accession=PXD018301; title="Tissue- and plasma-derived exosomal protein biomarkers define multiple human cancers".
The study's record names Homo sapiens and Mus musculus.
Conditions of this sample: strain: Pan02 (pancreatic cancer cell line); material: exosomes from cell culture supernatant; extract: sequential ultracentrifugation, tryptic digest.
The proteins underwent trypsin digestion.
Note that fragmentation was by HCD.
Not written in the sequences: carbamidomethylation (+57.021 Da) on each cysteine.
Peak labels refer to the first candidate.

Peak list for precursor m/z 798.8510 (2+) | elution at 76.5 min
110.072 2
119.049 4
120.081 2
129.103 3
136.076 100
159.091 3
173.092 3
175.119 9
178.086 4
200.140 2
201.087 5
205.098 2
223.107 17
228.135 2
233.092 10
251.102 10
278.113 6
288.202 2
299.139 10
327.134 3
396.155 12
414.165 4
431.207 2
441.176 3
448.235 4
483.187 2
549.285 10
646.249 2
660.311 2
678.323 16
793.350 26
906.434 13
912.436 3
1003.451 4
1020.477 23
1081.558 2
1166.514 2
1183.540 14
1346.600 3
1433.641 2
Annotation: [(175.119, "y1 +R"), (288.202, "y2 +I"), (448.235, "y3 +C"), (549.285, "y4 +T"), (678.323, "y5 +E"), (793.350, "y6 +D"), (906.434, "y7 +L"), (1020.477, "y8 +N"), (1183.540, "y9 +Y"), (1346.600, "y10 +Y"), (1433.641, "y11 +S"), (251.102, "b2 +YS"), (414.165, "b3 +Y"), (431.207, "y3-17"), (660.311, "y5-18"), (1003.451, "y8-17"), (1166.514, "y9-17"), (233.092, "b2-18"), (396.155, "b3-18"), (223.107, "a2"), (200.140, "int. NL-28"), (228.135, "int. NL"), (278.113, "int. YN"), (299.139, "int. YY-28"), (327.134, "int. YY"), (441.176, "int. YYN"), (136.076, "imm. Y")]
Possible identities:
1. YSYYNLDETCIR, firm, 99%
Mods: only the fixed ones
Calculated mass: 1595.6926 Da
Mass error: -3.2 ppm
Intensity explained: 90%
Bond coverage: 11 of 11
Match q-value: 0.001
Species: Bos taurus
Specificity: one end was not made by the enzyme
Order taken from the database: none